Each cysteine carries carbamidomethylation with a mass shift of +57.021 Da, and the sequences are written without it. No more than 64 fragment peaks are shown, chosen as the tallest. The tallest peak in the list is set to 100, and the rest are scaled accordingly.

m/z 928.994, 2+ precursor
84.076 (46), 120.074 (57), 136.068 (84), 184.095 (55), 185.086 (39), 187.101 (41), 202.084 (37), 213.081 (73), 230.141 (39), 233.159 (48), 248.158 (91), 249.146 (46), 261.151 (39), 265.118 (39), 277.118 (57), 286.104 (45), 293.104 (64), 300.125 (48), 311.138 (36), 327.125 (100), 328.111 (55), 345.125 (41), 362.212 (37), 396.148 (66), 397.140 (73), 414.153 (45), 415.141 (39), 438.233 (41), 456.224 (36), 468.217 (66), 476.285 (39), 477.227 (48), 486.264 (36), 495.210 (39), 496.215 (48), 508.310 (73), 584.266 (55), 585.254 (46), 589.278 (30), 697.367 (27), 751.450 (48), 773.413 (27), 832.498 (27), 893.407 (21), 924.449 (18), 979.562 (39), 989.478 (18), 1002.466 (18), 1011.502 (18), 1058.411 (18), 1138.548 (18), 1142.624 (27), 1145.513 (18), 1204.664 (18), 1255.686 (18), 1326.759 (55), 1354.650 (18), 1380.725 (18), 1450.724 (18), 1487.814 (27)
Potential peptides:
#1 QTDSVALYEVGSVFLTK: 0.90
Mods: none | Elemental formula: C84H133N19O28 | Theoretical neutral mass: 1855.9567 Da | Intensity explained: 24% | From protein: Phenylalanine--tRNA ligase beta subunit (pheT, P17922) | Taxon: Bacillus subtilis | Precursor neutral mass: 1855.973 Da | Order taken from the database: Q1-A6, E9-V13, F14-L15, T16-K17
Fragment matches: b3-H2O = 327.125 | y2 = 248.158 | y4 = 508.310 | b3-NH3 = 328.111 | b6-H2O = 584.266 | b6-NH3 = 585.254 | b4-H2O = 414.153 | y9 = 979.562 | b4-NH3 = 415.141 | y8-H2O = 832.498 | y10 = 1142.624 | y11 = 1255.686

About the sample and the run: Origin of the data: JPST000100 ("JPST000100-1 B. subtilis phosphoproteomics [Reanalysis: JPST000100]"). The sample was taken from Bacillus subtilis. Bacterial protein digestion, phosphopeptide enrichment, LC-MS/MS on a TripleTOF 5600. The peptides result from digestion with trypsin. Instrument | TripleTOF 5600.